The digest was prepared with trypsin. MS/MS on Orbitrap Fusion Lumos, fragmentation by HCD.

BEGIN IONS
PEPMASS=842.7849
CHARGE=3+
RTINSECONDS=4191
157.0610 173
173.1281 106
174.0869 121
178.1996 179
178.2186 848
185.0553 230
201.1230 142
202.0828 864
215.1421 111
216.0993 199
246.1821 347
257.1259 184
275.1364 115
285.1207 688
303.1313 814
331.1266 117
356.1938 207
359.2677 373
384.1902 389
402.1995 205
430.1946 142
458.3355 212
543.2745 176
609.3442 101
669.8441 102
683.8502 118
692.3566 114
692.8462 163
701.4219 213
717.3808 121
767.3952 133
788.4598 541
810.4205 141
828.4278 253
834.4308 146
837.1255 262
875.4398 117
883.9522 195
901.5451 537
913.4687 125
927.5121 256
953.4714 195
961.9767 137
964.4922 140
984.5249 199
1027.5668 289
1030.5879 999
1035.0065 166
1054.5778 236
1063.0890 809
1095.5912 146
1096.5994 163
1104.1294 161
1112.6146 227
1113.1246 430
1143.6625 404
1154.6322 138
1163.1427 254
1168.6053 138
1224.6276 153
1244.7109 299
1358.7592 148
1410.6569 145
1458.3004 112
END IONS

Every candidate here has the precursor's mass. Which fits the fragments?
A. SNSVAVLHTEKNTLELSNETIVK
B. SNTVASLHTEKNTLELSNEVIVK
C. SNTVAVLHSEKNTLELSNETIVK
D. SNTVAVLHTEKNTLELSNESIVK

Chosen: B (SNTVASLHTEKNTLELSNEVIVK). Matched b and y fragment ions: 4 for A, 23 for B, 9 for C and 9 for D.

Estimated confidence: 99%
Peaks accounted for: {"internal TV-28": 173.13, "a2": 174.09, "b2-17": 185.06, "internal TV": 201.12, "b2": 202.08, "internal TL": 215.14, "internal NT": 216.10, "y2": 246.18, "a3": 275.14, "b3-18": 285.12, "b3": 303.13, "internal SNE": 331.13, "y3": 359.27, "b4-18": 384.19, "b4": 402.20, "internal SNEV": 430.19, "y4": 458.34, "b13^2": 692.36, "y6": 701.42, "y7": 788.46, "b8": 810.42, "precursor-17^3": 837.13, "y8": 901.55, "b17^2": 913.47, "y16^2": 927.51, "b18-17^2": 961.98, "y18^2": 1027.57, "y9": 1030.59, "b19^2": 1035.01, "y19-17^2": 1054.58, "y19^2": 1063.09, "y20^2": 1112.61, "y20^2+i": 1113.12, "y10": 1143.66, "y21-17^2": 1154.63, "y21^2": 1163.14, "b11": 1168.61, "y11": 1244.71, "y12": 1358.76}